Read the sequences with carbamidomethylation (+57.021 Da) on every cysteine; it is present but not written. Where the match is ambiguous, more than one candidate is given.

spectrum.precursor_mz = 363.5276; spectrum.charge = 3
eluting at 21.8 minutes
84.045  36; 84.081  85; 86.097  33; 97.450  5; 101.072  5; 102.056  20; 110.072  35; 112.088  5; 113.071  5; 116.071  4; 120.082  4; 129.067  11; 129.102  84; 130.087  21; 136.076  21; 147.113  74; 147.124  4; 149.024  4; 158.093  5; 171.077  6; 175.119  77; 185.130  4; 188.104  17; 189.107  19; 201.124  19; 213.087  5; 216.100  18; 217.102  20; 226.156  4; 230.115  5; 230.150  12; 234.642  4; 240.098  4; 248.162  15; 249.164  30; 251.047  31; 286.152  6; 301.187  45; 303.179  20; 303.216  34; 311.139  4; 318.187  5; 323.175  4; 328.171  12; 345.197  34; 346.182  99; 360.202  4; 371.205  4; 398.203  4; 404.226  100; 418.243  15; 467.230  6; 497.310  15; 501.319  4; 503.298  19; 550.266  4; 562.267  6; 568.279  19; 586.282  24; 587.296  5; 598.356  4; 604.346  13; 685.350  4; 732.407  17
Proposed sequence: KPDGSTVTQR, 99%
Mods: none
Chemical formula: C44H77N15O17
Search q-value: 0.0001
Source protein: Pyridoxal kinase (Pdxk, Q8K183)
Observed mass: 1087.561 Da
Labelled peaks:
84.045: immonium Q-NH3
84.081: immonium K-NH3
101.072: immonium Q
112.088: immonium R-NH3
158.093: y1-NH3
175.119: y1
226.156: b2
286.152: y2-NH3
303.179: y2
323.175: b3-H2O
398.203: b4
404.226: y3
467.230: b5-H2O
503.298: y4
568.279: b6-H2O
586.282: b6
604.346: y5
685.350: b7

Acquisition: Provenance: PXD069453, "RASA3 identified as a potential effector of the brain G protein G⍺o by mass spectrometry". The biological material was derived from Mus musculus. Sample details: material: whole brain lysate immunoprecipitate; treatment: control IgG IP; extract: gel plug in-gel tryptic digest. The proteins were cleaved with trypsin. These spectra were measured on Q Exactive Plus.